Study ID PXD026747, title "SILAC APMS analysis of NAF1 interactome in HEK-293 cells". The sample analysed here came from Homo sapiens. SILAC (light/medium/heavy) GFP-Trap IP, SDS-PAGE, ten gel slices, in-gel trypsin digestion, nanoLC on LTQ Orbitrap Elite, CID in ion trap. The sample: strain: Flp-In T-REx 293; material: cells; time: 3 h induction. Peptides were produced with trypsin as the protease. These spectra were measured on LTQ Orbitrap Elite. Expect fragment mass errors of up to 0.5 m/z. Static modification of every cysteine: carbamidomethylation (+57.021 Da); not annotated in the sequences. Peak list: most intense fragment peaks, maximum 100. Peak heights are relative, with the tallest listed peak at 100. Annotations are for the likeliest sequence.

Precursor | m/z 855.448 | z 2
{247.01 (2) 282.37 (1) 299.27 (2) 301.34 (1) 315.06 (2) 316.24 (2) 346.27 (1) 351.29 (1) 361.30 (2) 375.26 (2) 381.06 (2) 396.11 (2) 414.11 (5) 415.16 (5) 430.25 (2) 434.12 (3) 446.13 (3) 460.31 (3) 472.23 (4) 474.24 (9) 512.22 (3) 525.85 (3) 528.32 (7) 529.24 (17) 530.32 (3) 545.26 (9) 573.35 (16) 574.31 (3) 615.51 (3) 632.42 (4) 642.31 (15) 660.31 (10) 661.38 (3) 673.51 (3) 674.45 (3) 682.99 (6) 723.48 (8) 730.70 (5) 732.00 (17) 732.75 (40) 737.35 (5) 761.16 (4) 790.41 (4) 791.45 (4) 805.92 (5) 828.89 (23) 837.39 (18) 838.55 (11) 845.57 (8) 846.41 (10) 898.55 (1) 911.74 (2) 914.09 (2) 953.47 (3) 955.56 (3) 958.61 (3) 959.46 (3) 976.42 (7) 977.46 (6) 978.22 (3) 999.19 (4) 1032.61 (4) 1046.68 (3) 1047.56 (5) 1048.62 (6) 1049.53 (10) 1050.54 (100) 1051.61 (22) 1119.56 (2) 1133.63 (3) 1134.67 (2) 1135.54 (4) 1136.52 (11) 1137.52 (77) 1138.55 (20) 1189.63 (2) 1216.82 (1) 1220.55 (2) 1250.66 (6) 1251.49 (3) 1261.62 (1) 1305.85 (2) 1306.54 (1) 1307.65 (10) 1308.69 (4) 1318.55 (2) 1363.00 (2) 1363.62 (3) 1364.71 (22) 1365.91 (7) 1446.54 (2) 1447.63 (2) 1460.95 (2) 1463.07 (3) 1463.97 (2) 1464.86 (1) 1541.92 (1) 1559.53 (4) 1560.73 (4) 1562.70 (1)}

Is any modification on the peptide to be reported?
Yes, it carries a SILAC label on K16.

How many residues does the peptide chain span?
Residues: 16.

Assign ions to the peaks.
| m/z | ion |
|---|---|
| 737.35 | y6 |
| 953.47 | y8 |
| 1050.54 | y9 |
| 525.85 | y9 2+ |
| 1137.52 | y10 |
| 1250.66 | y11 |
| 1307.65 | y12 |
| 1364.71 | y13 |
| 682.99 | y13 2+ |
| 732.75 | y14 2+ |
| 805.92 | y15 2+ |
| 460.31 | b5 |
| 573.35 | b6 |
| 660.31 | b7 |
| 1119.56 | y10-H2O |
| 642.31 | b7-H2O |
| 955.56 | b10-H2O |
| 545.26 | a6 |
| 846.41 | precursor-H2O 2+ |
| 574.31 | b6 M+1 |
| 661.38 | b7 M+1 |
| 1051.61 | y9 M+1 |
| 1138.55 | y10 M+1 |
| 1251.49 | y11 M+1 |
| 1308.69 | y12 M+1 |
| 1365.91 | y13 M+1 |

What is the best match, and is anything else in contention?
VFVGGLSPDTSEEQIK[Label:2H(4)] - very high, 99%

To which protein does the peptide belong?
Heterogeneous nuclear ribonucleoprotein D-like (HNRNPDL, O14979), residues 235 to 250.